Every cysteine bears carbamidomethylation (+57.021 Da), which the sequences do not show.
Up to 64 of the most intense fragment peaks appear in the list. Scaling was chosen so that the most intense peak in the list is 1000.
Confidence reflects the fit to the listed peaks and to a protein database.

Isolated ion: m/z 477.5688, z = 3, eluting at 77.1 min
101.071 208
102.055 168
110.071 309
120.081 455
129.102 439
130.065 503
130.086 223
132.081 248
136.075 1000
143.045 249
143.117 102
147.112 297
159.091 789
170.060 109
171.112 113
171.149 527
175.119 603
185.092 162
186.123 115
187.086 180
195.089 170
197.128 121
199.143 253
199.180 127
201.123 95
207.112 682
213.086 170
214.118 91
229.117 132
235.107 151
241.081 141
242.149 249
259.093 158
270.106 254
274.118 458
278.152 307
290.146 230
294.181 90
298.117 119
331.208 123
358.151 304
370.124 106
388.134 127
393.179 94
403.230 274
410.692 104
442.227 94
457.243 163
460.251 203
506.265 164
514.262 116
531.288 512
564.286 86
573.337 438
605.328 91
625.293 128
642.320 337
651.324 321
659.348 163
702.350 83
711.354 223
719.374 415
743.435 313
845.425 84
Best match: VVEEEWQQIDR - confident, 99%
Modifications: none
Calculated monoisotopic mass: 1429.6838 Da
Precursor error: +0.6 ppm
Backbone bonds with an ion: 7 of 10
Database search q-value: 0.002
Precursor neutral mass: 1429.685 Da
Peak identities:
101.071 208 [Imm-Q]
102.055 168 [Imm-E]
110.071 309 [?]
120.081 455 [?]
129.102 439 [?]
130.065 503 [?]
130.086 223 [?]
132.081 248 [?]
136.075 1000 [?]
143.045 249 [?]
143.117 102 [?]
147.112 297 [?]
159.091 789 [Imm-W]
170.060 109 [?]
171.112 113 [?]
171.149 527 [a2]
175.119 603 [y1]
185.092 162 [?]
186.123 115 [?]
187.086 180 [?]
195.089 170 [?]
197.128 121 [?]
199.143 253 [b2]
199.180 127 [?]
201.123 95 [?]
207.112 682 [?]
213.086 170 [?]
214.118 91 [?]
229.117 132 [?]
235.107 151 [?]
241.081 141 [?]
242.149 249 [?]
259.093 158 [?]
270.106 254 [?]
274.118 458 [?]
278.152 307 [?]
290.146 230 [y2]
294.181 90 [?]
298.117 119 [?]
331.208 123 [?]
358.151 304 [?]
370.124 106 [internal-EEE-H2O]
388.134 127 [internal-EEE]
393.179 94 [?]
403.230 274 [y3]
410.692 104 [?]
442.227 94 [?]
457.243 163 [?]
460.251 203 [?]
506.265 164 [?]
514.262 116 [y4-NH3]
531.288 512 [y4]
564.286 86 [?]
573.337 438 [?]
605.328 91 [?]
625.293 128 [?]
642.320 337 [y5-NH3]
651.324 321 [?]
659.348 163 [y5]
702.350 83 [?]
711.354 223 [?]
719.374 415 [?]
743.435 313 [?]
845.425 84 [y6]

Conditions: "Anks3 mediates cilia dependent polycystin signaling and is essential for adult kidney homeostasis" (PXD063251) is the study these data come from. Material from Mus musculus was analysed. Sample conditions: strain: Pkd1 flox/flox; Pax8rtTA; TetOCre; material: primary kidney cell culture; extract: anti-Anks3 immunoprecipitate, 75 kDa gel band. The protein sample was treated with trypsin for digestion. Which instrument? Q Exactive Plus.